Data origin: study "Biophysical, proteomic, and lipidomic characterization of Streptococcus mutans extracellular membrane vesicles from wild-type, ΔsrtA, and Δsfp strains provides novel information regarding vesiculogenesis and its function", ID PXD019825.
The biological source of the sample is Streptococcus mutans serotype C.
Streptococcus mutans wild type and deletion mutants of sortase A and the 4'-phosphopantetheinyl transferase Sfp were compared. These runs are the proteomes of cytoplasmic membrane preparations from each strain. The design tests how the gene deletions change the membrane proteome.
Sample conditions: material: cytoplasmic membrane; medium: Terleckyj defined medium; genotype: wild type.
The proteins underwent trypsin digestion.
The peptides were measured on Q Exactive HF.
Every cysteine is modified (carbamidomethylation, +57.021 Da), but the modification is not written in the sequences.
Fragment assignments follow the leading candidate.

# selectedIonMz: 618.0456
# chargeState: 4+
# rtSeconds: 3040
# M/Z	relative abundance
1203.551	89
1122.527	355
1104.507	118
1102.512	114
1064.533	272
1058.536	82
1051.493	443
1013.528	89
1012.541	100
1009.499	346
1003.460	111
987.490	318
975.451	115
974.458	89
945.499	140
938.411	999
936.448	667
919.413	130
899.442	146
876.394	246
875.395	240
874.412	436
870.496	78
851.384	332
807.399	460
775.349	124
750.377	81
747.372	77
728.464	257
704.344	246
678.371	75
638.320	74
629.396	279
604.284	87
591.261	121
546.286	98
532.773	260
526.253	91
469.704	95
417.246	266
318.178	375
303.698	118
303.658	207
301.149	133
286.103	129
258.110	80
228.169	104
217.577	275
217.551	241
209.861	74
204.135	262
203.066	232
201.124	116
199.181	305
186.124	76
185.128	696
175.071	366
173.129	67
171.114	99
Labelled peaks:
| m/z | ion |
|---|---|
| 876.39 | y15^2 |
| 201.12 | b2 +LS |
| 1102.51 | b9 |
| 1104.51 | b19^2 |
| 173.13 | a2 |
Plausible peptides: {"LSQLFESCHDFSDSQLVLTDK": "low, 60%", "something unlisted": "low, 40%"}
Measured neutral mass: 2468.153 Da